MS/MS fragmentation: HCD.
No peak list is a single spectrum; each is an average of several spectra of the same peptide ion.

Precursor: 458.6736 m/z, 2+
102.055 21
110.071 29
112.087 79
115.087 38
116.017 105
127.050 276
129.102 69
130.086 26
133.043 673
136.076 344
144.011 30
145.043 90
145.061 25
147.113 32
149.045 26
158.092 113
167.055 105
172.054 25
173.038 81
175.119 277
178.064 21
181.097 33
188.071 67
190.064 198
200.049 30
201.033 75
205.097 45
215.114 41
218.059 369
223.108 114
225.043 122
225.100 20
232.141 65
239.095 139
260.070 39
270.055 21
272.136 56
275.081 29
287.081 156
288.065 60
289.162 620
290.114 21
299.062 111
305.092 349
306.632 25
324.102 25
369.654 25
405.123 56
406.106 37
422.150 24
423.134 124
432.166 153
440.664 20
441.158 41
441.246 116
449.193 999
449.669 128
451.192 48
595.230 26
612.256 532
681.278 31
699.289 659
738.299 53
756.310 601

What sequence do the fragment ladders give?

The precursor's neutral mass is 915.333 Da, given m/z 458.6736 and charge 2+.

In the y series, reading runs from the C-terminus and begins at water plus a proton (19.018):
y1 175.119: +156.101 = R
y2 232.141: +57.022 = G
y3 289.162: +57.021 = G
y ion 449.193: +160.031 = a gap that may be C + G (this step gives no order)
y ion 612.256: +163.063 = Y
y ion 699.289: +87.033 = S
y ion 756.310: +57.021 = G
Spacing between the final y ion and MH+: 160.03 = a gap that may be C + G (this step gives no order)

b series | from N-terminus | start H+ (1.007):
b2 218.059: +217.052 = a gap that may be C + N (this step gives no order)
b3 305.092: +87.033 = S

So far the sequence reads (160.03 Da)GSY(160.031 Da)GGR, with masses in place of the unread parts.

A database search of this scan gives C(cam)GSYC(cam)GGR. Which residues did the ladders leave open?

C(cam) accounts for the 160.03 gap (calc. 160.031).
C(cam) accounts for the 160.031 gap (calc. 160.031).
The peptide's calculated mass is 915.333 Da.

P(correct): 99%
Fragment assignments:
175.119: y1
232.141: y2
289.162: y3
449.193: y4
225.100: y4 2+
612.256: y5
306.632: y5 2+
699.289: y6
756.310: y7
218.059: b2
305.092: b3
158.092: y1-NH3
215.114: y2-NH3
272.136: y3-NH3
432.166: y4-NH3
595.230: y5-NH3
681.278: y6-H2O
738.299: y7-H2O
369.654: y7-H2O 2+
200.049: b2-H2O
287.081: b3-H2O
133.043: a1
190.064: a2
449.669: precursor-H2O 2+
127.050: internal GS-H2O
145.061: internal GS
275.081: internal C(cam)GG
324.102: internal YC(cam)
112.087: immonium R-NH3
136.076: immonium Y